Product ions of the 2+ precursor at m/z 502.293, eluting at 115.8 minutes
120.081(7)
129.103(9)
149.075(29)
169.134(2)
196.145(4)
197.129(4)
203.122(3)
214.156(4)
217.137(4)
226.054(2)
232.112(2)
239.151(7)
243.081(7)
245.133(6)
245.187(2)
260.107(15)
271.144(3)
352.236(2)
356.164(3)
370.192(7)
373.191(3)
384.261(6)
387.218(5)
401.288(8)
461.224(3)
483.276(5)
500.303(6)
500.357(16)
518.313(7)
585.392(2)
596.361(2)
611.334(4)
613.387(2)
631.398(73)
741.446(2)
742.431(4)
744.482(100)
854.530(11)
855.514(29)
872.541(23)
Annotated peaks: y2 245.19; y3 401.29; y4 500.36; y5 631.40; y6 744.48; y7 872.54; b2 260.11; b3 373.19; y3-NH3 384.26; y7-NH3 855.51; b2-NH3 243.08; b3-NH3 356.16; a2 232.11; internal IM-CO 217.14; internal IM 245.13; internal MVR 387.22; internal IMVR 500.30
Candidates, best first:
1. MQIMVRLI (very strong)
Elemental formula: C44H82N12O10S2
Calculated monoisotopic mass: 1002.5718 Da
Share of listed intensity explained: 71%
Backbone bonds with an ion: 6 of 7
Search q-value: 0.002
Protein match: Nucleotide exchange factor SIL1 (SIL1, Q9H173)
Precursor neutral mass: 1002.571 Da

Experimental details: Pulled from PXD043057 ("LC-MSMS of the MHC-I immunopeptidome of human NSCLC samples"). Species: Homo sapiens. Sample conditions: material: lung tumor tissue; clinical group: non-small cell lung carcinoma; extract: MHC class I immunoprecipitation (W6/32), eluted peptides. Digestion: none; peptides measured without protease treatment. Analysis was carried out on orbitrap.